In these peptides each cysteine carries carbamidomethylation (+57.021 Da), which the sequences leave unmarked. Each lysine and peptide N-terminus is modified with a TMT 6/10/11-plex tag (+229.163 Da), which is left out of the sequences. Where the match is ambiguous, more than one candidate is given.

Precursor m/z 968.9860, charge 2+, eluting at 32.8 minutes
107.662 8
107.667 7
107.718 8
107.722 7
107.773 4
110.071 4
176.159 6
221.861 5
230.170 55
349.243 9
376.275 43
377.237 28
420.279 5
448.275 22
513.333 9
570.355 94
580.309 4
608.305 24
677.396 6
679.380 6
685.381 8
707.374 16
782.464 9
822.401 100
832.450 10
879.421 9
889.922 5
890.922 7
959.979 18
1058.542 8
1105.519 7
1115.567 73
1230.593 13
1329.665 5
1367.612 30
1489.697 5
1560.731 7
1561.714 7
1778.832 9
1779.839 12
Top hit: FACVDGPEFDGHK [very high]
Modifications: only the fixed ones | Theoretical neutral mass: 1935.9555 Da | Error: +1.0 ppm | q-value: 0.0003
Fragment annotation: {"376.275": "y1", "513.333": "y2", "570.355": "y3", "685.381": "y4", "832.450": "y5", "1058.542": "y7", "1115.567": "y8", "1230.593": "y9", "1329.665": "y10", "1489.697": "y11", "1560.731": "y12", "377.237": "b1", "448.275": "b2", "608.305": "b3", "707.374": "b4", "822.401": "b5", "879.421": "b6", "1105.519": "b8", "1367.612": "b10", "349.243": "a1", "420.279": "a2", "580.309": "a3", "679.380": "a4", "959.979": "p-H2O^2", "110.071": "immonium H", "230.170": "cleaved tag"}

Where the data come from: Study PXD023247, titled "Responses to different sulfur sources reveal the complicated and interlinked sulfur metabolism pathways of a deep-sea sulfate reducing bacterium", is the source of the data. Species of origin: Oceanidesulfovibrio marinus. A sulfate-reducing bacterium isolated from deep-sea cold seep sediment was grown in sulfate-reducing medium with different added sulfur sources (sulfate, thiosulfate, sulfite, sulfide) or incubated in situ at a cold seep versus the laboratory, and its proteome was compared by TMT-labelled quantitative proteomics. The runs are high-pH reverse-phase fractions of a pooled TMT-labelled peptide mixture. Proteins were subjected to digestion with trypsin. Peptides were fragmented with HCD and the spectra were recorded on Q Exactive Plus.